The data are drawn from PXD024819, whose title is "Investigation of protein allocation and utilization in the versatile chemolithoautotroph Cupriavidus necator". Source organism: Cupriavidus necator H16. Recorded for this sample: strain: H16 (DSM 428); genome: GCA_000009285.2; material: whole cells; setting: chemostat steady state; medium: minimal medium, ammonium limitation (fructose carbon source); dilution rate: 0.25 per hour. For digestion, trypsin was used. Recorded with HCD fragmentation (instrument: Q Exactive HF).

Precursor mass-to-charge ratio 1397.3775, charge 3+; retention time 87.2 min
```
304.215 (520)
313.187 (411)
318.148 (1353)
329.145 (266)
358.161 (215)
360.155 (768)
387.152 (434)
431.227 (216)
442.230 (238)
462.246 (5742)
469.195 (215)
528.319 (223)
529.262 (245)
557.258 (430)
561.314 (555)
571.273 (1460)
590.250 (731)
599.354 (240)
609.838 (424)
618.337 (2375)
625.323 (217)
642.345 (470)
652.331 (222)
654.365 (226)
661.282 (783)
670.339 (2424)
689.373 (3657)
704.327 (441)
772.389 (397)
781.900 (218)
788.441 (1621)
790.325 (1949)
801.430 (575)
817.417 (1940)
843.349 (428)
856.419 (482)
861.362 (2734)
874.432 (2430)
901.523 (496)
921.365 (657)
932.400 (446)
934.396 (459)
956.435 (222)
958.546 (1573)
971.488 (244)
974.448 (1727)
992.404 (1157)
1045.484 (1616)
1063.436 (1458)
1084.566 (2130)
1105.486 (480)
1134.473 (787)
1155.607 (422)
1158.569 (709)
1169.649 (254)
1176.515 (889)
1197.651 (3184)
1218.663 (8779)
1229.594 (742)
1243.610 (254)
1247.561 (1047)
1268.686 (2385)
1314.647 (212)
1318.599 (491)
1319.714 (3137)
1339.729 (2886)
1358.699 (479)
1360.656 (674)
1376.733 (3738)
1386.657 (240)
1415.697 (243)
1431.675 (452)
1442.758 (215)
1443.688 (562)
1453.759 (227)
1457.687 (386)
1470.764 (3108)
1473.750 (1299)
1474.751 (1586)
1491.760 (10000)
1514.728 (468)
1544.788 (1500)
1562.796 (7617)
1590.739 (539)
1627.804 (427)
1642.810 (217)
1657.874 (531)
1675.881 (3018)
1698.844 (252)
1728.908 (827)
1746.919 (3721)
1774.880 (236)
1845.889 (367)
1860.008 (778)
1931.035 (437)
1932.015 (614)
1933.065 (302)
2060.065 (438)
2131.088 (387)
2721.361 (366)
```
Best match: LAQEEVFGPLLAAMPFDTEAEAIALAN[+0.9840]GTPYGLVAGVWTR (confident)
Calculated monoisotopic mass: 4189.1082 Da; Cleavages seen: 29 of 39; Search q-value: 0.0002; Source protein: Aldehyde dehydrogenase family protein (H16_A0745, Q0KDM8); Order taken from the database: L1-Q3, P15-A20, P30-Y31, W38-R40
Fragment ions:
| m/z | ion |
|---|---|
| 313.19 | b3 |
| 329.15 | int AQE |
| 358.16 | int EEV |
| 360.16 | int PFD |
| 387.15 | int QEE |
| 431.23 | int PYGL |
| 442.23 | b4 |
| 462.25 | y3 |
| 561.31 | y4 |
| 571.27 | b5 |
| 590.25 | int PFDTE |
| 609.84 | y11^2 |
| 618.34 | y5 |
| 642.35 | a6 |
| 652.33 | b6-H2O |
| 661.28 | int PFDTEA |
| 670.34 | b6 |
| 689.37 | y6 |
| 781.90 | y15^2 |
| 788.44 | y7 |
| 817.42 | b7 |
| 856.42 | b8-H2O |
| 874.43 | b8 |
| 901.52 | y8 |
| 958.55 | y9 |
| 971.49 | b9 |
| 1084.57 | b10 |
| 1169.65 | a11 |
| 1197.65 | b11 |
| 1218.66 | y11 |
| 1268.69 | b12 |
| 1319.71 | y12 |
| 1339.73 | b13 |
| 1376.73 | y13 |
| 1470.76 | b14 |
| 1473.75 | y14-H2O |
| 1474.75 | y14-H2O 13C |
| 1491.76 | y14 |
| 1544.79 | y15-H2O |
| 1562.80 | y15 |
| 1657.87 | y16-H2O |
| 1675.88 | y16 |
| 1728.91 | y17-H2O |
| 1746.92 | y17 |
| 1860.01 | y18 |
| 1931.04 | y19 |
| 2060.07 | y20 |